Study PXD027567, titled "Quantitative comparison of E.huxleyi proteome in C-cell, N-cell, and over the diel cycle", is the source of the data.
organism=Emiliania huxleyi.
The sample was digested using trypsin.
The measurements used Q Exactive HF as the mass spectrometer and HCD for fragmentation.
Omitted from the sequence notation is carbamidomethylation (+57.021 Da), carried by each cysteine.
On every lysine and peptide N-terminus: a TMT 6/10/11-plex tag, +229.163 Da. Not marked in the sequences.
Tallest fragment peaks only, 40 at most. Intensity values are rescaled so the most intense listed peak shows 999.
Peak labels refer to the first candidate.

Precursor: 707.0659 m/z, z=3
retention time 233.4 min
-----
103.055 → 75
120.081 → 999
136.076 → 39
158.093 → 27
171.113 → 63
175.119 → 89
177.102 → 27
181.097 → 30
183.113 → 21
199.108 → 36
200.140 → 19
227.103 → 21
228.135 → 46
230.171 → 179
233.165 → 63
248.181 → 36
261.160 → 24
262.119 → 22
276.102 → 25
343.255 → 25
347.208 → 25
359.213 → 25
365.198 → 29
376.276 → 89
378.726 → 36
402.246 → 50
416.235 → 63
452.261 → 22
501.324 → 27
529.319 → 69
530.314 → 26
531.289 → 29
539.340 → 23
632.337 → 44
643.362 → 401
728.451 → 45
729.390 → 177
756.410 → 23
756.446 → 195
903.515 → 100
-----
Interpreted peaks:
175.119	y1
402.246	y3
531.289	y4
632.337	y5
729.390	y6
365.198	y6²⁺
359.213	b1
416.235	b2
529.319	b3
643.362	b4
756.446	b5
903.515	b6
158.093	y1-NH3
501.324	a3
728.451	a5
171.113	int(GI)
181.097	int(PT-H2O)
199.108	int(PT)
200.140	int(IN-CO)
228.135	int(IN)
233.165	int(IF-CO)
261.160	int(IF)
262.119	int(GGF)
120.081	imm(F)
230.171	tag ion
Peptide matches:
1. EGINIFLGGFIPTENLR: high
Formula: C95[13C]4H156N23[15N]O27
Precursor mass error: +3.9 ppm
Intensity explained: 85%
Bond coverage: 11 of 16
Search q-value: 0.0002
Species: Emiliania huxleyi
Observed mass: 2118.176 Da